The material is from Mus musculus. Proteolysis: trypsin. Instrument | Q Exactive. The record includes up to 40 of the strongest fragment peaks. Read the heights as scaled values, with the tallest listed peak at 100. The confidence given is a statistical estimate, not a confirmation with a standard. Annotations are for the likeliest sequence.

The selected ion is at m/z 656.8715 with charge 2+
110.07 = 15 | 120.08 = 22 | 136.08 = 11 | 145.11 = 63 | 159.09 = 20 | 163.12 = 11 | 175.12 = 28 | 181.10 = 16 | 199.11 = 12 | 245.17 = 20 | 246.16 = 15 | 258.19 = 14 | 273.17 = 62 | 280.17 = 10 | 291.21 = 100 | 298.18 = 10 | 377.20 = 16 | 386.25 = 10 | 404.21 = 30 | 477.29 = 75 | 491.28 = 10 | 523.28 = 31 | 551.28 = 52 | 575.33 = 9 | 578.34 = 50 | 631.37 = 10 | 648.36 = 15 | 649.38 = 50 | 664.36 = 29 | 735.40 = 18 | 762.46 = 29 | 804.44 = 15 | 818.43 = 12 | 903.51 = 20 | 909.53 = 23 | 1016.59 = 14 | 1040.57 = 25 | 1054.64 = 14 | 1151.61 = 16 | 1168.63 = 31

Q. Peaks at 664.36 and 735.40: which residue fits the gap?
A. Delta = 71.04; match: alanine (A) (residue mass 71.04).

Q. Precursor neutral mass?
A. Using (m/z − 1.00728) × 2, the mass is 1311.728 Da.

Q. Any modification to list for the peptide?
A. Yes, the peptide has an iTRAQ 4-plex tag on the N-terminus and an iTRAQ 4-plex tag on K8.

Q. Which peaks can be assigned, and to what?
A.
y1	291.21
y2	477.29
y3	578.34
y4	649.38
y5	762.46
y6	909.53
y7	1040.57
b1	273.17
b2	404.21
b3	551.28
b4	664.36
b5	735.40
y4-H2O	631.37
b6-H2O	818.43
a1	245.17
a3	523.28
p-NH3++	648.36
imm. F	120.08
imm. W	159.09
cleaved tag	145.11

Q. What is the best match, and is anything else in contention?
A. (+144.10)-QMFLATWK(+144.10)
Estimated confidence: 0.99

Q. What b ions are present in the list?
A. b1, b2, b3, b4 and b5.

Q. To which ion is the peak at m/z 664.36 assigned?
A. That's b4 at m/z 664.36, in other words the first 4 residues (QMFL), charge 1+.